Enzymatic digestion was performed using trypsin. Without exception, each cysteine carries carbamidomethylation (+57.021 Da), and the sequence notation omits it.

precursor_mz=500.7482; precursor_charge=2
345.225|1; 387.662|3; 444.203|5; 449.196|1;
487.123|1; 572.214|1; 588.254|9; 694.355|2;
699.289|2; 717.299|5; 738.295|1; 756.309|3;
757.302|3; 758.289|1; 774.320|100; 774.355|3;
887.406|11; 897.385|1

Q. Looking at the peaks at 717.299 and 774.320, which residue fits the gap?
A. The match is glycine (G): gap 57.021, residue mass 57.021.

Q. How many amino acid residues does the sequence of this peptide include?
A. A total of 8 residues.

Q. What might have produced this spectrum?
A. LIGEY(+79.97)GLR
Certainty: secure
Next best: n/a

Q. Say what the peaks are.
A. 345.225 -> y3; 387.662 -> y6++; 444.203 -> y7++; 487.123 -> internal GEY(+79.97)G; 588.254 -> y4; 699.289 -> y5-H2O; 717.299 -> y5; 756.309 -> y6-H2O; 757.302 -> y6-NH3; 774.320 -> y6; 887.406 -> y7

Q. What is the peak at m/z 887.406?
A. Peak m/z 887.406 -> y7: the last 7 residues (IGEYGLR), charge 1+.

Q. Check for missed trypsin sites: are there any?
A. Count: 0.